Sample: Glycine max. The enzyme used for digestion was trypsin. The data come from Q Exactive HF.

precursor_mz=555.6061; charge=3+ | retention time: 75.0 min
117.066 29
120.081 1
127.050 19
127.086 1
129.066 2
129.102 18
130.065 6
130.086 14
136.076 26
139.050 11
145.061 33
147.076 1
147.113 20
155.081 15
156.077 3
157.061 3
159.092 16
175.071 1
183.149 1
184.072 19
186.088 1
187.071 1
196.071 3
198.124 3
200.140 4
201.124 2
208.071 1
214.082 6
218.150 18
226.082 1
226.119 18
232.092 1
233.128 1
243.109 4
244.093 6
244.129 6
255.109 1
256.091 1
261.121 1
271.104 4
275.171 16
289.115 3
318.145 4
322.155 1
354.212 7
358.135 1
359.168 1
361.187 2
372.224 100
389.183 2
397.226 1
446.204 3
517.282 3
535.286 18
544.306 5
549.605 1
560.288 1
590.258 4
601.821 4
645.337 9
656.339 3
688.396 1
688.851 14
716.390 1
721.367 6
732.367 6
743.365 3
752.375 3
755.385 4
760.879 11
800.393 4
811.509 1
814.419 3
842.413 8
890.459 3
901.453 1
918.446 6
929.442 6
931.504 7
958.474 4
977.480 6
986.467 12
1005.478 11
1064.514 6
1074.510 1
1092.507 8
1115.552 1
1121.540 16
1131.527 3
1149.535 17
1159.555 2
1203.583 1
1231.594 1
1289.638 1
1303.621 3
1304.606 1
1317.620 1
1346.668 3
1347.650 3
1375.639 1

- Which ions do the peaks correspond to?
  147.113 is y1, 218.150 is y2, 275.171 is y3, 372.224 is y4, 535.286 is y5, 721.367 is y6, 361.187 is y6++, 931.504 is y8, 544.306 is y9++, 601.821 is y10++, 645.337 is y11++, 688.851 is y12++, 732.367 is y13++, 760.879 is y14++, 145.061 is b2, 289.115 is b4, 129.102 is y1-H2O, 130.086 is y1-NH3, 200.140 is y2-H2O, 201.124 is y2-NH3, 354.212 is y4-H2O, 127.050 is b2-H2O, 184.072 is b3-H2O, 271.104 is b4-H2O, 358.135 is b5-H2O, 117.066 is a2, 261.121 is a4, 549.605 is precursor-H2O+++, 127.086 is int PG-CO, 129.066 is int GA, 147.076 is int SS-CO, 155.081 is int PG, 157.061 is int SS-H2O, 175.071 is int SS, 214.082 is int SGS-H2O, 226.119 is int PGA, 232.092 is int SGS, 318.145 is int YPG, 359.168 is int SDR, 389.183 is int YPGA, 397.226 is int PLW, 560.288 is int PLWY, 136.076 is imm(Y), 159.092 is imm(W)

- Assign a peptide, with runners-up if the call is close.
  GSGSSSDRPLWYPGAK
Conf.: very strong

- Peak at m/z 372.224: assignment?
  Peak m/z 372.224 -> y4: the last 4 residues (PGAK), charge 1+.

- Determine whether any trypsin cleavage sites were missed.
  The peptide contains none.

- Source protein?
  Chlorophyll a-b binding protein, chloroplastic (LOC100785180, I1J7A8), residues 47 to 62.

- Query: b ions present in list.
  b2 and b4.